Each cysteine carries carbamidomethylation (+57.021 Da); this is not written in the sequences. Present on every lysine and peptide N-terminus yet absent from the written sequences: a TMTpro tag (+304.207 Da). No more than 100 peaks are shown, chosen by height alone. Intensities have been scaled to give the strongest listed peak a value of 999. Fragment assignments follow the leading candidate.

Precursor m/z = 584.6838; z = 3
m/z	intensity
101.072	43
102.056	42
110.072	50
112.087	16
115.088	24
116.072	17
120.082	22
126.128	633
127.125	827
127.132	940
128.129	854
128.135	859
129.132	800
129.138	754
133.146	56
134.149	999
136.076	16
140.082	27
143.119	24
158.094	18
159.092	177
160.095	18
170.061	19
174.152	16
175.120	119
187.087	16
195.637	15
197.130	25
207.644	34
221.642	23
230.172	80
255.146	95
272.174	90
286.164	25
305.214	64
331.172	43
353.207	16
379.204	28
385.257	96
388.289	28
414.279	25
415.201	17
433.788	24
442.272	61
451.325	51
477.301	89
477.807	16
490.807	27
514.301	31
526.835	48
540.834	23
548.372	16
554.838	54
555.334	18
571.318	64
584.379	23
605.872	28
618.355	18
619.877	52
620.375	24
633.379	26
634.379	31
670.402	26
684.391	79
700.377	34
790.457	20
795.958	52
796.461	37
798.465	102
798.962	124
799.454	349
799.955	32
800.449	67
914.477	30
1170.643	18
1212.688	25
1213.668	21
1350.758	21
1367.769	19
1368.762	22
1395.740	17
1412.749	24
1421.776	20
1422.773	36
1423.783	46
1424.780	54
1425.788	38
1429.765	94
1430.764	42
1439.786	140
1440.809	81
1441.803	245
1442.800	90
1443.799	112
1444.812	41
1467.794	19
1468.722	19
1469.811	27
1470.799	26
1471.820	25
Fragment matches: 175.120 is y1 +R; 272.174 is y2 +P; 385.257 is y3 +I; 514.301 is y4 +E; 700.377 is y5 +W; 799.454 is y6 +V; 914.477 is y7 +D; 477.301 is b3(2+) +TKD; 526.835 is b4(2+) +V; 619.877 is b5(2+) +W; 1367.769 is b6 +E; 684.391 is b6(2+); 158.094 is y1-17; 255.146 is y2-17; 1350.758 is b6-17; 415.201 is internal-VWE; 102.056 is Imm-E; 112.087 is Imm-R-17; 159.092 is Imm-W; 305.214 is cleaved tag; 126.128 is tag reporter; 127.125 is tag reporter; 127.132 is tag reporter; 128.129 is tag reporter; 128.135 is tag reporter; 129.132 is tag reporter; 129.138 is tag reporter; 133.146 is tag reporter; 134.149 is tag reporter; 160.095 is Imm-W M+1; 477.807 is b3(2+) M+1; 620.375 is b5(2+) M+1; 1368.762 is b6 M+1
What it could be:
1. TKDVWEIPR	99%
Modifications: only the fixed ones
Formula: C68[13C]14H132N16[15N]4O21
Precursor error: +3.9 ppm
Explained intensity: 75%
Bond coverage: 7 of 8
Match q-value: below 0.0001
Protein: Tyrosine-protein kinase Fyn (Fyn, P39688)
Species: Mus musculus
Measured neutral mass: 1751.030 Da

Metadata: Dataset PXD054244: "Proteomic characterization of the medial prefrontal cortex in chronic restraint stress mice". Organism of origin: Mus musculus. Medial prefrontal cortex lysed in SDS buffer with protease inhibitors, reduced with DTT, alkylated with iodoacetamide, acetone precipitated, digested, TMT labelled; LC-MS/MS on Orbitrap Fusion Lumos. Sample conditions: material: medial prefrontal cortex. Proteolytic enzyme: trypsin. Run on Orbitrap Fusion Lumos.